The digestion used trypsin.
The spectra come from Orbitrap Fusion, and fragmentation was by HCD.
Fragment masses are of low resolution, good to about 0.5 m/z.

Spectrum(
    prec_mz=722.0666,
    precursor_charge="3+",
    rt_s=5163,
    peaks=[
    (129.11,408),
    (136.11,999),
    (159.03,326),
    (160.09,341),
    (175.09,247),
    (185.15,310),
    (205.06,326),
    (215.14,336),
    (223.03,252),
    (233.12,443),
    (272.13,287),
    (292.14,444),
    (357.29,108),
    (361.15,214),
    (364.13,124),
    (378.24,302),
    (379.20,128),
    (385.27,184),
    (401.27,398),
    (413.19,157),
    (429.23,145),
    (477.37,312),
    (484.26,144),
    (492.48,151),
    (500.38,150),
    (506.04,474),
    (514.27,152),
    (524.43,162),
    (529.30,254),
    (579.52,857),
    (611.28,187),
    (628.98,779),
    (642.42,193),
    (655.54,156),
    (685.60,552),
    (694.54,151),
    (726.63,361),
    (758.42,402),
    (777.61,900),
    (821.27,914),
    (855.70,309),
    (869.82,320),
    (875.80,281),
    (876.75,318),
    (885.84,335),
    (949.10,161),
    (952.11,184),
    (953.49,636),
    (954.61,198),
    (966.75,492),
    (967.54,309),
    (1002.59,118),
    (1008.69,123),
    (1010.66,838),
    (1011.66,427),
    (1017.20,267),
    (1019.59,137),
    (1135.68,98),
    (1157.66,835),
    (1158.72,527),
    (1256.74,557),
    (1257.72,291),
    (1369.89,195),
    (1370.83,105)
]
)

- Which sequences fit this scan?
  MTYQSIAIVFGPTLLKPER (prob. 99%)

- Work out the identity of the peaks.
  y1 175.09
y3 401.27
y4 529.30
y5 642.42
y7²⁺ 429.23
y8 953.49
y8²⁺ 477.37
y9 1010.66
y9²⁺ 506.04
y10 1157.66
y10²⁺ 579.52
y11 1256.74
y11²⁺ 628.98
y12 1369.89
y12²⁺ 685.60
y14²⁺ 777.61
y15²⁺ 821.27
y17²⁺ 966.75
y18²⁺ 1017.20
b2 233.12
b5 611.28
b2-H2O 215.14
a2 205.06
y6²⁺ or b3-H2O 378.24
immonium Y 136.11
y8 13C 954.61
y9 13C 1011.66
y10 13C 1158.72
y11 13C 1257.72
y12 13C 1370.83

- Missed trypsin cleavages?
  Zero missed sites.